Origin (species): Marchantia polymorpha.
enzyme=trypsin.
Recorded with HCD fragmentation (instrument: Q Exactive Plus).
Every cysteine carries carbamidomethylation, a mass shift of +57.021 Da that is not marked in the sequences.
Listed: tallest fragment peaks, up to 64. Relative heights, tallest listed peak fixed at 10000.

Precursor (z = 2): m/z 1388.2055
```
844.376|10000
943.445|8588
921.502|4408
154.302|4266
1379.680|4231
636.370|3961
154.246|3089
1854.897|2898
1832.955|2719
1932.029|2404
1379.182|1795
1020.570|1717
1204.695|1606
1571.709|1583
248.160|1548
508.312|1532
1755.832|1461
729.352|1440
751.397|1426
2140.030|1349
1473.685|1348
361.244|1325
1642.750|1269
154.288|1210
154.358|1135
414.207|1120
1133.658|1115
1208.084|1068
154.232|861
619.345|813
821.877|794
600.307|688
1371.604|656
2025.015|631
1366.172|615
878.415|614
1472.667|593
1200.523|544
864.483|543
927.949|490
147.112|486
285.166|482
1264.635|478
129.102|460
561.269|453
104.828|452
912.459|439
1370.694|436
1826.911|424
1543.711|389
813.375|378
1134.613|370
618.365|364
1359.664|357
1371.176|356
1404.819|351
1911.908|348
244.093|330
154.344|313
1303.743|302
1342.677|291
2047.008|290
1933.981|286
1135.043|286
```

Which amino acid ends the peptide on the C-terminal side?
Lysine, K.

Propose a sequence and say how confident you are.
RQESVEDVPCGNTVALVGLDQFITK
ID confidence: 0.99

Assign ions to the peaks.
{"844.376": "b7", "943.445": "b8", "921.502": "y8", "1379.680": "precursor-17^2", "636.370": "y5", "1854.897": "b17", "1832.955": "y17", "1932.029": "y18", "1379.182": "precursor-18^2", "1020.570": "y9", "1204.695": "y11", "1571.709": "b14", "248.160": "y2", "508.312": "y4", "1755.832": "b16", "729.352": "b6", "751.397": "y6", "2140.030": "b20", "361.244": "y3", "1642.750": "b15", "414.207": "b3", "1133.658": "y10", "1208.084": "b22^2", "619.345": "y5-17", "821.877": "b15^2", "600.307": "b5", "1371.604": "b12", "2025.015": "b19", "878.415": "b16^2", "1200.523": "b10", "864.483": "y7", "927.949": "b17^2", "147.112": "y1", "285.166": "b2", "1264.635": "b23^2", "129.102": "y1-18", "1826.911": "a17", "1543.711": "a14", "618.365": "y5-18", "1404.819": "y13", "1911.908": "b18", "244.093": "int DQ"}

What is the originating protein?
Tr-type G domain-containing protein (AXG93_1040s1360, A0A176VGF7), residues 439 to 463.

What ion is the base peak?
You are looking at b7 at m/z 844.376, which corresponds to the first 7 residues (RQESVED), charge 1+.